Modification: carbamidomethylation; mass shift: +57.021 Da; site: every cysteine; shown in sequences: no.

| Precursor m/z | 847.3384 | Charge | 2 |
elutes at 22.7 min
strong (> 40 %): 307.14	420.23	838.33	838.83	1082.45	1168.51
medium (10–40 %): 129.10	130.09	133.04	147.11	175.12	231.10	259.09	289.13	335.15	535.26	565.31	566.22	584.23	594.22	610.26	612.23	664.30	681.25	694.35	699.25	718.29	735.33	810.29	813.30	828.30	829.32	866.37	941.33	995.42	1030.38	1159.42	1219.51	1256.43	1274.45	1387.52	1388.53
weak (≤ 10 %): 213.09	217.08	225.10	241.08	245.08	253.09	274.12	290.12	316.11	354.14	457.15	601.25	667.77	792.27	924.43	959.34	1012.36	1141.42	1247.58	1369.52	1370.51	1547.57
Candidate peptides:
1. EETN[+0.9840]HSEMAEDLCK (confidence 99%)
Molecular formula: C66H104N18O30S2
Theoretical neutral mass: 1692.6607 Da
Precursor mass error: +0.9 ppm
Matched intensity: 84%
Bonds covered: 12 of 13
From protein: DNA-binding protein Ikaros (IKZF1, Q13422)
Protein positions: 242-255
Observed mass: 1692.662 Da
Marked peaks: {"838.83": "precursor-NH3²⁺", "838.33": "precursor-H2O²⁺", "307.14": "y2", "1082.45": "y9", "420.23": "y3", "718.29": "y12²⁺", "1274.45": "b11", "610.26": "y10²⁺", "535.26": "y4", "1256.43": "b11-H2O", "147.11": "y1", "129.10": "y1-H2O", "612.23": "b5", "866.37": "y7", "735.33": "y6", "995.42": "y8", "133.04": "C(cam) immonium", "1388.53": "b12 iso1", "594.22": "b5-H2O", "664.30": "y5", "1387.52": "b12", "810.29": "b7-H2O", "231.10": "a2", "130.09": "y1-NH3", "289.13": "y2-H2O", "1219.51": "y10", "681.25": "b6-H2O", "1030.38": "b9", "584.23": "a5", "828.30": "b7", "1159.42": "b10", "699.25": "b6", "941.33": "b8-H2O", "259.09": "b2", "1370.51": "b12-NH3", "354.14": "TN[+0.9840]H internal", "1012.36": "b9-H2O", "241.08": "b2-H2O", "290.12": "y2-NH3", "1369.52": "b12-H2O", "601.25": "y10-H2O²⁺", "959.34": "b8", "1547.57": "b13", "245.08": "ED internal", "253.09": "N[+0.9840]H internal", "225.10": "HS internal", "274.12": "LC internal", "457.15": "b4-H2O", "217.08": "TN[+0.9840] internal", "667.77": "y11²⁺", "1141.42": "b10-H2O", "316.11": "AED internal"}

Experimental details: Biological source: Homo sapiens. Experimental condition: strain: K562; treatment: none (nuclear proteome); extract: nuclear extract, FASP digest; method: label-free, SAX fractionation; fraction: SAX pH 3. Digestion protease: trypsin. These are HCD spectra.